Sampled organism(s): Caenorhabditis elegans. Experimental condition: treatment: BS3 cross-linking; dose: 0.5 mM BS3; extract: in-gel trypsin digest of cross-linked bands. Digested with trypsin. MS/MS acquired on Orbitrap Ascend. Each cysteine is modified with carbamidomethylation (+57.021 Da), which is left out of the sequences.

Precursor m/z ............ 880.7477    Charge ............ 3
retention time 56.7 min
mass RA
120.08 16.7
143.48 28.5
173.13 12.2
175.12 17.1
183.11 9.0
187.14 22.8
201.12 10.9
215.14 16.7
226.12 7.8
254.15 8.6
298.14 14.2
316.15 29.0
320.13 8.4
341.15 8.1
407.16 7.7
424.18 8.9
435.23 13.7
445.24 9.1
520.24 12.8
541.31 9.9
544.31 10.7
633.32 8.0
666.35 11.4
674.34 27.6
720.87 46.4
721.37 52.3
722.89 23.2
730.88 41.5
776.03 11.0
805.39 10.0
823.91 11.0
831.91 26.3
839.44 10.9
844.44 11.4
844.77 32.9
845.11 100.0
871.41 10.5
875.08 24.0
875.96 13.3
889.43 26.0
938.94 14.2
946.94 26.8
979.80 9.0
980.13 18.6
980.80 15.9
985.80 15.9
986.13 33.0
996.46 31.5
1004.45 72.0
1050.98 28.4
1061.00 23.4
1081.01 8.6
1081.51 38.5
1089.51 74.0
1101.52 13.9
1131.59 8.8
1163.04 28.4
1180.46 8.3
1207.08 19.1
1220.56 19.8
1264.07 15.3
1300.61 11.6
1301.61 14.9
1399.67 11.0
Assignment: LSDFGLDDDSDLP(+15.99)EFNRFPPATR
Probability correct: 0.65
Neutral mass: 2639.221 Da
Assignments: 120.08 = F immonium; 173.13 = a2+; 175.12 = y1+; 183.11 = b2-H2O+; 201.12 = b2+; 298.14 = b3-H2O+; 316.15 = b3+; 320.13 = internal DFG; 407.16 = internal SDFG; 520.24 = b5+; 541.31 = y5+; 633.32 = b6+; 674.34 = y11++; 730.88 = y12++; 831.91 = y14++; 875.08 = p-NH3+++; 889.43 = y15++; 946.94 = y16++; 1004.45 = y17++; 1061.00 = y18++; 1089.51 = y19++; 1163.04 = y20++; 1180.46 = b11+; 1220.56 = y21++; 1264.07 = y22++